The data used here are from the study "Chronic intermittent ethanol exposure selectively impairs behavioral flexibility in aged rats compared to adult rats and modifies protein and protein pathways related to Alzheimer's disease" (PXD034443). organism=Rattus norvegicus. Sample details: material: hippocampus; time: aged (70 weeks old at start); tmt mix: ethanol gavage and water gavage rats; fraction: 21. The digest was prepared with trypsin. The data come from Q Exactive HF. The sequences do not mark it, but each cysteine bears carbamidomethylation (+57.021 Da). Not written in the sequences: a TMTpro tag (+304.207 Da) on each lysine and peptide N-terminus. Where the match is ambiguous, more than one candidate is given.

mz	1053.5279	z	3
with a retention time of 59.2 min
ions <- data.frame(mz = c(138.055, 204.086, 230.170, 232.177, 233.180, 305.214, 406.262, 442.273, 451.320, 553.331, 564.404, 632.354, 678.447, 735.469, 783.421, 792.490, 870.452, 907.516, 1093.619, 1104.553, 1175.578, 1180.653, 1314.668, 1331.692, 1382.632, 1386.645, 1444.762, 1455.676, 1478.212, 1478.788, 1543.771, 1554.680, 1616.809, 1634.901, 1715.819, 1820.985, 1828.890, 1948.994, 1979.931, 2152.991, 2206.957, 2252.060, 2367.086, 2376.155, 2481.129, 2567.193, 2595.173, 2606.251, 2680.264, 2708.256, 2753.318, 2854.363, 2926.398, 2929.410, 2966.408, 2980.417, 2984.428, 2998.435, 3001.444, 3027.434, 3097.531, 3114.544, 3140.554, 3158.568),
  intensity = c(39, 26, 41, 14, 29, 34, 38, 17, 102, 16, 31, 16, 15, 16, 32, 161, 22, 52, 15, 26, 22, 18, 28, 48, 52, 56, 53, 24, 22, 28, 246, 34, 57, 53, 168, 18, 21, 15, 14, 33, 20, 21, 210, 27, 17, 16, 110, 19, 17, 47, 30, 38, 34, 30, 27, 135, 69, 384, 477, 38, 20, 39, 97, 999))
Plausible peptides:
1. TFTESYAARPDGDYTSSVNGGNIK	90%
Modifications: only the fixed ones
Calculated monoisotopic mass: 3157.5813 Da
Precursor mass error: -6.2 ppm
Share of listed intensity explained: 53%
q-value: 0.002
Source protein: Zinc finger C2HC domain-containing protein 1A (Zc2hc1a, A0A8I6AU51)
Organism: Rattus norvegicus
Measured neutral mass: 3157.562 Da
Residues the ladder does not order: T3-E4, Y6-A7, A8-R9, P10-D11, G12-D13, Y14-T15, S16-N19
Peak identities:
m/z 305.214: whole tag
m/z 406.262: b1
m/z 451.320: y1
m/z 553.331: b2
m/z 564.404: y2
m/z 678.447: y3
m/z 735.469: y4
m/z 783.421: b4
m/z 792.490: y5
m/z 870.452: b5
m/z 1104.553: b7
m/z 1314.668: b9-NH3
m/z 1331.692: b9
m/z 1543.771: b11
m/z 1715.819: b13
m/z 1979.931: b15
m/z 2367.086: b19
m/z 2376.155: y20
m/z 2481.129: b21
m/z 2567.193: a22
m/z 2595.173: b22
m/z 2606.251: y22
m/z 2680.264: a23
m/z 2708.256: b23
m/z 2753.318: y23
m/z 3158.568: parent